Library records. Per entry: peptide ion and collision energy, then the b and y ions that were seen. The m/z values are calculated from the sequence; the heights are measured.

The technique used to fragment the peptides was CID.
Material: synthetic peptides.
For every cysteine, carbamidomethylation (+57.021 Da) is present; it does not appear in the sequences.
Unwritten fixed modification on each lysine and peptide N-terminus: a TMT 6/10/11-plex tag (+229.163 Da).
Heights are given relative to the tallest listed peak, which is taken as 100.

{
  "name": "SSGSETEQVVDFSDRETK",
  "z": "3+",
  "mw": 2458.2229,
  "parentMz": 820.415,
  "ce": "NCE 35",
  "x": [303.687,376.276,381.737,404.234,439.251,461.256,477.323,482.767,548.288,556.301,606.366,613.814,663.349,677.330,712.883,762.467,776.912,778.378,841.433,877.494,891.957,907.421,927.439,956.479,964.526,991.961,999.995,1028.505,1035.479,1042.484,1072.021,1111.594,1134.548,1226.621,1233.616,1325.690,1348.643,1424.758,1681.859,1697.770],
  "intensity": [2,20,48,2,4,1,18,5,3,100,21,9,10,6,7,21,15,31,20,4,4,28,19,10,9,19,4,4,20,11,5,13,20,7,5,4,48,3,1,16],
  "ann": ["y3^2","y1","y4^2","b2","y5^2","b3","y2","y6^2","b4","y7^2","y3","y8^2","y9^2","b5","y10^2","y4","y11^2","b6","y12^2","y5","y13^2","b7","b15^2","y14^2","y6","b16^2","y15^2","y16^2","b8","b17^2","y17^2","y7","b9","y8","b10","y9","b11","y10","y12","b14"]
}

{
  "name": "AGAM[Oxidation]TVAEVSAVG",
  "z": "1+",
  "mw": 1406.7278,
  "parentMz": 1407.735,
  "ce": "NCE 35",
  "x": [429.266,576.301,677.349,776.417,847.455,976.497,1075.566,1162.598,1233.635,1332.703],
  "intensity": [2,3,5,13,13,41,60,27,36,100],
  "ann": ["b3","b4","b5","b6","b7","b8","b9","b10","b11","b12"]
}

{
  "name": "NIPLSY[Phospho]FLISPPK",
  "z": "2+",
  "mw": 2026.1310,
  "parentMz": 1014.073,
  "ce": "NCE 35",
  "x": [344.213,376.276,457.297,473.328,554.350,570.381,657.413,667.434,680.859,737.401,754.466,770.497,842.470,883.581,997.496,1030.650,1144.564,1257.648,1273.679,1360.712,1370.732,1457.764,1473.796,1554.817,1570.848,1683.932],
  "intensity": [16,42,42,22,3,97,100,9,1,2,7,14,3,9,15,5,12,21,4,9,80,20,4,3,46,4],
  "ann": ["b1","y1","b2","y2","b3","y3","y4","b4","y9^2","y10^2","b5","y5","y12^2","y6","b6","y7","b7","b8","y8","y9","b9","b10","y10","b11","y11","y12"]
}

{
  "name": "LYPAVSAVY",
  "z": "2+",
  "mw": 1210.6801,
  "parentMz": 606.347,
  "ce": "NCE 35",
  "x": [281.150,439.219,506.318,773.476,931.545],
  "intensity": [29,14,14,29,100],
  "ann": ["y2","y4","b2","b5","b7"]
}

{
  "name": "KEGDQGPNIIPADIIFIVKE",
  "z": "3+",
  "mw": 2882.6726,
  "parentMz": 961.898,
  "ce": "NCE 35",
  "x": [444.763,505.318,508.792,537.303,585.830,587.428,604.387,642.851,687.416,699.393,716.471,717.471,755.935,804.461,839.980,864.539,888.519,897.494,977.623,1010.578,1016.578,1073.599,1084.112,1090.707,1140.654,1190.188,1205.734,1276.771,1373.824,1397.779,1486.908,1510.863],
  "intensity": [12,5,2,2,1,1,8,27,2,48,2,8,100,1,3,14,12,19,8,11,2,2,10,5,8,2,3,2,56,3,4,10],
  "ann": ["b4^2","y2","b5^2","b6^2","b7^2","b1","y3","b8^2","y10^2","b9^2","b2","y4","b10^2","b11^2","b12^2","y5","b4","b13^2","y6","b15^2","b5","b6","b16^2","y7","b17^2","b18^2","y8","y9","y10","b9","y11","b10"]
}

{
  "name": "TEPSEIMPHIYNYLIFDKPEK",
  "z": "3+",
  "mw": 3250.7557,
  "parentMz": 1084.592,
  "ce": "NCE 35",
  "x": [331.218,376.276,460.260,480.318,505.318,557.313,602.371,611.366,626.316,644.345,667.908,682.858,724.450,764.389,773.388,805.982,821.411,863.003,886.472,902.943,944.535,959.629,1001.077,1016.027,1017.512,1069.606,1074.656,1089.561,1114.565,1118.133,1147.074,1183.653,1221.724,1240.195,1251.624,1304.716,1325.703,1334.808,1348.232,1364.708,1396.759,1438.751,1447.892,1461.280,1527.771,1610.956,1641.814,1724.999,1804.878,1888.062],
  "intensity": [4,33,20,54,6,4,33,6,30,4,7,11,6,15,28,7,31,6,37,31,15,100,17,17,70,19,11,2,6,41,9,13,46,9,13,6,44,24,7,11,46,17,19,4,6,11,4,7,2,6],
  "ann": ["b1","y1","b2","y4^2","y2","b3","y3","y6^2","b9^2","b4","y7^2","b10^2","y8^2","b11^2","b5","y9^2","b12^2","y10^2","b6","b13^2","y11^2","y4","y12^2","b15^2","b7","y13^2","y5","b16^2","b8","y14^2","b17^2","y15^2","y6","y16^2","b9","y17^2","b18^2","y7","y18^2","b10","y19^2","b20^2","y8","y20^2","b11","y9","b12","y10","b13","y11"]
}